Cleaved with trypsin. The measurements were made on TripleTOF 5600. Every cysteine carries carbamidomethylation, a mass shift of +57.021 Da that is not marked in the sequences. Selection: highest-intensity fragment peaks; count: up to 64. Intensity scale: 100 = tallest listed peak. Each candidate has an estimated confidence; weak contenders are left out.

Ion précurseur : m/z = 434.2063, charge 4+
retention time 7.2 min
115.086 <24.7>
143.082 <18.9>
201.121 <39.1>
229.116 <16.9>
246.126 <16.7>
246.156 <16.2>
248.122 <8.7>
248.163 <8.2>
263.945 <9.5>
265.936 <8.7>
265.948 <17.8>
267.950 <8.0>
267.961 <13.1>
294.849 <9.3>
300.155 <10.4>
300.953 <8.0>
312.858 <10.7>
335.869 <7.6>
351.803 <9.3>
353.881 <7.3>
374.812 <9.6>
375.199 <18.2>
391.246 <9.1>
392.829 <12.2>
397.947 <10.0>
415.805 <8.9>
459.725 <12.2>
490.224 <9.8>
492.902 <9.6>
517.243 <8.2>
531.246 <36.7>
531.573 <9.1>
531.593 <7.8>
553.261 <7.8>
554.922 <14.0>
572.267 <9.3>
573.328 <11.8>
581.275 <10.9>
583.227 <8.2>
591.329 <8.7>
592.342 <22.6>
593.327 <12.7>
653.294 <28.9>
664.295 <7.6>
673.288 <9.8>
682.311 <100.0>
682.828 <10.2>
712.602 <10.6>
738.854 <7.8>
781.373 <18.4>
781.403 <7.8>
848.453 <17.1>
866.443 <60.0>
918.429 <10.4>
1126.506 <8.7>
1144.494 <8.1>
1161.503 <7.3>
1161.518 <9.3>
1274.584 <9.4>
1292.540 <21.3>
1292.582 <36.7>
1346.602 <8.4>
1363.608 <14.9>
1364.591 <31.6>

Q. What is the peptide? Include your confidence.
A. AADLAMQDHKYDEAR
ID confidence: 99%

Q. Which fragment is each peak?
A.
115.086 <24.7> a2
143.082 <18.9> b2
201.121 <39.1> none
229.116 <16.9> none
246.126 <16.7> none
246.156 <16.2> y2
248.122 <8.7> none
248.163 <8.2> none
263.945 <9.5> none
265.936 <8.7> none
265.948 <17.8> none
267.950 <8.0> none
267.961 <13.1> none
294.849 <9.3> none
300.155 <10.4> internal ADL
300.953 <8.0> none
312.858 <10.7> none
335.869 <7.6> none
351.803 <9.3> none
353.881 <7.3> none
374.812 <9.6> none
375.199 <18.2> y3
391.246 <9.1> none
392.829 <12.2> none
397.947 <10.0> none
415.805 <8.9> none
459.725 <12.2> y7++
490.224 <9.8> y4
492.902 <9.6> y12+++
517.243 <8.2> y8++
531.246 <36.7> y13+++
531.573 <9.1> none
531.593 <7.8> none
553.261 <7.8> none
554.922 <14.0> y14+++
572.267 <9.3> y9-H2O++
573.328 <11.8> none
581.275 <10.9> y9++
583.227 <8.2> none
591.329 <8.7> none
592.342 <22.6> none
593.327 <12.7> none
653.294 <28.9> y5
664.295 <7.6> none
673.288 <9.8> y11-H2O++
682.311 <100.0> y11++
682.828 <10.2> none
712.602 <10.6> none
738.854 <7.8> y12++
781.373 <18.4> y6
781.403 <7.8> none
848.453 <17.1> none
866.443 <60.0> none
918.429 <10.4> y7
1126.506 <8.7> none
1144.494 <8.1> y9-NH3
1161.503 <7.3> none
1161.518 <9.3> y9
1274.584 <9.4> none
1292.540 <21.3> none
1292.582 <36.7> y10
1346.602 <8.4> y11-NH3
1363.608 <14.9> y11
1364.591 <31.6> none

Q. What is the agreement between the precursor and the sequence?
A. Error +7.0 ppm vs. calculated m/z 434.2032.

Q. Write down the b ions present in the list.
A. b2.